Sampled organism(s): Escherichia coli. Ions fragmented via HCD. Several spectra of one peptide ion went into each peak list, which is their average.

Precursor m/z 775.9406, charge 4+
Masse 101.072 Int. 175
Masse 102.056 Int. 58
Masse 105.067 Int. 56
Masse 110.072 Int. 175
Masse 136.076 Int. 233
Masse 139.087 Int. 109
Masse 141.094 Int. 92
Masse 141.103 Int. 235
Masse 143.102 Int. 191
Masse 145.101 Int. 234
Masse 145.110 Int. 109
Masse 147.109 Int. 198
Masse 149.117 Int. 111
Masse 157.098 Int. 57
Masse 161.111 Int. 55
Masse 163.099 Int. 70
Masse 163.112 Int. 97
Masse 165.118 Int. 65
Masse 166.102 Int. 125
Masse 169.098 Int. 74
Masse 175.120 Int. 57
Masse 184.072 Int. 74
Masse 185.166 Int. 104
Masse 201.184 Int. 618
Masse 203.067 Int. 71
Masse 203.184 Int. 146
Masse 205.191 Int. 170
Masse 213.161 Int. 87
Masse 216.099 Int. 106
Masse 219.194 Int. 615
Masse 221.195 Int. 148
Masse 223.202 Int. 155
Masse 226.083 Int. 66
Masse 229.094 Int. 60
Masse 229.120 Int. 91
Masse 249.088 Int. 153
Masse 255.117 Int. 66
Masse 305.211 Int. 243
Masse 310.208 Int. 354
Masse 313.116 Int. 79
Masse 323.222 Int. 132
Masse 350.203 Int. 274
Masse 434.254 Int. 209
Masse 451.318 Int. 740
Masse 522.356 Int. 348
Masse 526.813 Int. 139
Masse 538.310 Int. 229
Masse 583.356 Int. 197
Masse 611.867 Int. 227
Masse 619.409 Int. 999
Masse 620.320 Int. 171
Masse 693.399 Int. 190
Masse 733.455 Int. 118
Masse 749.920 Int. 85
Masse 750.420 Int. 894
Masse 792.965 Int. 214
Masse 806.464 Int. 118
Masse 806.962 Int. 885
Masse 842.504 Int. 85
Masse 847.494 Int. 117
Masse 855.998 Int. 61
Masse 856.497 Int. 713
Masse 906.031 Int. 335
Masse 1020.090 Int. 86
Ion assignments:
619.409 → y3
750.420 → b8^2+
806.962 → b9^2+
451.318 → y1
856.497 → b10^2+
310.208 → y3^2+
522.356 → y2
906.031 → b11^2+
305.211 → whole tag
141.103 → internal PA-28
136.076 → Imm-Y
611.867 → b6^2+
434.254 → b1
583.356 → b5^2+
693.399 → b7^2+
101.072 → Imm-Q
620.320 → b3
526.813 → b4^2+
733.455 → y4
847.494 → y5
216.099 → internal SQ
185.166 → internal LV-28
229.120 → internal LD
213.161 → internal LV
1020.090 → b13^2+
169.098 → internal PA
203.067 → internal DS
229.094 → internal NN
102.056 → Imm-E
Best candidate: (+304.21)-EADK(+304.21)LGYNLVVLDSQNNPAK(+304.21)
Conf.: high
Mods: an iTRAQ 8-plex tag on the N-terminus, an iTRAQ 8-plex tag on K4 and an iTRAQ 8-plex tag on K20; Elemental formula: C116[13C]21H226N35[15N]3O42; Theoretical neutral mass: 3099.7332 Da; Protein: Ribose import binding protein RbsB (rbsB, P02925); Position in protein: 51-70; Protein's organism: Escherichia coli; Stretches of unproven order: A2-D3, L12-D13, S14-Q15